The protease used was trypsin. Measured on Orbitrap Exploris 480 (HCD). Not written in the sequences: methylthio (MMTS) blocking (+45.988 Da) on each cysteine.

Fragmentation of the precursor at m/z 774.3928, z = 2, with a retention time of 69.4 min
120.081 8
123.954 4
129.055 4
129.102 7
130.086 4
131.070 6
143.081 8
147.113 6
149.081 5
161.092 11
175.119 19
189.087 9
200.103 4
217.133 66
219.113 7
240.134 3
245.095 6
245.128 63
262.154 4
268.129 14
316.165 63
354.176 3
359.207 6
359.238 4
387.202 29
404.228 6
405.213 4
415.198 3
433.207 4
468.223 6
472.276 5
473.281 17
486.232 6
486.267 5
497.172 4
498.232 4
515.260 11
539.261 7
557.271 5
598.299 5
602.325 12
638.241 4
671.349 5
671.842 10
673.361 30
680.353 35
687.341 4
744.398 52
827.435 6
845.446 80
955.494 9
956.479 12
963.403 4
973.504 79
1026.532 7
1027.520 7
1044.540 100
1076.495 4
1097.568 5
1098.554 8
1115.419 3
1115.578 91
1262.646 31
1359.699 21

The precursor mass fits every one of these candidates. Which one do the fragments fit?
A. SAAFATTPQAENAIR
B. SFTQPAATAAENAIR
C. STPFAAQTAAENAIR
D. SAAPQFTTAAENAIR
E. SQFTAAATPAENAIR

STPFAAQTAAENAIR, choice C.

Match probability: 99%
Identified fragments:
mz,ion
120.081,Imm-F
143.081,internal AA
161.092,a(2)+
175.119,y(1)+
189.087,b(2)+
200.103,internal AQ
217.133,internal PF-CO
219.113,internal FA
245.128,internal PF
268.129,b(3)-H2O+
316.165,internal PFA
359.238,y(3)+
387.202,internal PFAA
405.213,a(4)+
415.198,b(4)-H2O+
433.207,b(4)+
473.281,y(4)+
486.232,b(5)-H2O+
515.260,internal PFAAQ
557.271,b(6)-H2O+
602.325,y(5)+
671.349,y(13)-H2O++
671.842,y(13)-NH3++
673.361,y(6)+
680.353,y(13)++
744.398,y(7)+
827.435,y(8)-H2O+
845.446,y(8)+
955.494,y(9)-H2O+
956.479,y(9)-NH3+
973.504,y(9)+
1026.532,y(10)-H2O+
1027.520,y(10)-NH3+
1044.540,y(10)+
1097.568,y(11)-H2O+
1098.554,y(11)-NH3+
1115.578,y(11)+
1262.646,y(12)+
1359.699,y(13)+